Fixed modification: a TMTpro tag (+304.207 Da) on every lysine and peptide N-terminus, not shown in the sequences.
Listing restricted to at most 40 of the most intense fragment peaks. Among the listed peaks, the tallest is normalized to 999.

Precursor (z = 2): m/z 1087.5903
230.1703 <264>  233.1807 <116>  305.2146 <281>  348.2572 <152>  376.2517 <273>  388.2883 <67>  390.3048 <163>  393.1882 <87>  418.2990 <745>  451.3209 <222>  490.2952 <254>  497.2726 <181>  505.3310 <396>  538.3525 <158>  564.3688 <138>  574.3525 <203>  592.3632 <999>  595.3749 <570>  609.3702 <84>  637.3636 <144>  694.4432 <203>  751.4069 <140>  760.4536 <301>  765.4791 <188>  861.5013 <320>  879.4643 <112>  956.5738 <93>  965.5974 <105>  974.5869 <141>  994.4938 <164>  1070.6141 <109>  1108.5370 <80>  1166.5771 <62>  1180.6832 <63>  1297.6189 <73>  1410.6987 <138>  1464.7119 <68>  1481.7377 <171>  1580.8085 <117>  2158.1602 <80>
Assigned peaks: whole tag at 305.2146, a1 at 348.2572, b1 at 376.2517, y1 at 451.3209, b2 at 490.2952, y2 at 538.3525, y3 at 595.3749, a3 at 609.3702, b3 at 637.3636, y4 at 694.4432, b4 at 751.4069, y5 at 765.4791, b5 at 879.4643, y7 at 965.5974, b6 at 994.4938, b7 at 1108.5370, y9 at 1180.6832
Best candidate: ANFNQDNTSLAVGSK
Match probability: 0.99
PTMs: only the fixed ones; Molecular formula: C81[13C]14H154N22[15N]4O31; Calculated monoisotopic mass: 2173.1624 Da; Precursor error: +1.7 ppm; Neutral mass: 2173.166 Da; Order taken from the database: S9-L10

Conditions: Sample source (organism): Mus musculus. The sample: strain: C57BL/6J; genotype: wild type; mixed in run: ages 6, 15, 24 and 30 months. Enzyme: trypsin. Tandem mass spectra were obtained on Orbitrap Fusion Lumos.